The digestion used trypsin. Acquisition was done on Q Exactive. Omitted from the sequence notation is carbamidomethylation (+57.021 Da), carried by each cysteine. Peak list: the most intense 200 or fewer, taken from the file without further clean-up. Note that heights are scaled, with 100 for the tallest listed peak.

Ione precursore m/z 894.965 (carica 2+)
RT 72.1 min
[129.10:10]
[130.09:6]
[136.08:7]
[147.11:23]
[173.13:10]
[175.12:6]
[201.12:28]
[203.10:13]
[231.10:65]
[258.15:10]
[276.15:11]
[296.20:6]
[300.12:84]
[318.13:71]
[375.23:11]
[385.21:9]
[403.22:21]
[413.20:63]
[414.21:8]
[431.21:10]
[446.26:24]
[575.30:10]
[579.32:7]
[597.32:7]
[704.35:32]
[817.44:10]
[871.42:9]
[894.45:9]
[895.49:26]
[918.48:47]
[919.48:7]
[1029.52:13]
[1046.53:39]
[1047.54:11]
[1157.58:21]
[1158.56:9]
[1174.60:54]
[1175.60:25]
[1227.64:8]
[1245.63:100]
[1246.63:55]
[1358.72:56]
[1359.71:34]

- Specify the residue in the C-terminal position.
  Lysine, K.

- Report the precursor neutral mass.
  1787.915 Da, which is the difference m/z − 1.00728 multiplied by 2.

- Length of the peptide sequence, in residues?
  16 amino acid residues.

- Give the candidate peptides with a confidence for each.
  1. TESILAQQTIEEAVEK, 99%

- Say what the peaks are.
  {"147.11": "y1+", "276.15": "y2+", "375.23": "y3+", "446.26": "y4+", "575.30": "y5+", "704.35": "y6+", "817.44": "y7+", "918.48": "y8+", "1046.53": "y9+", "1174.60": "y10+", "1245.63": "y11+", "1358.72": "y12+", "231.10": "b2+", "318.13": "b3+", "431.21": "b4+", "129.10": "y1-H2O+", "130.09": "y1-NH3+", "258.15": "y2-H2O+", "1157.58": "y10-NH3+", "300.12": "b3-H2O+", "413.20": "b4-H2O+", "597.32": "b6-H2O+", "203.10": "a2+", "403.22": "a4+", "173.13": "SI-CO internal", "201.12": "SI internal", "414.21": "b4-H2O+ isotope", "919.48": "y8+ isotope", "1047.54": "y9+ isotope", "1175.60": "y10+ isotope", "1246.63": "y11+ isotope", "1359.71": "y12+ isotope"}

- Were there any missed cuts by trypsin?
  None.

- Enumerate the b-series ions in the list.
  b2, b3 and b4.

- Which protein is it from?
  Major facilitator superfamily (MFS) profile domain-containing protein (A0A3Q7F654), residues 460 to 475.

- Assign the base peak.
  The peak at m/z 1245.63 is y11+: the last 11 residues (AQQTIEEAVEK), charge 1+.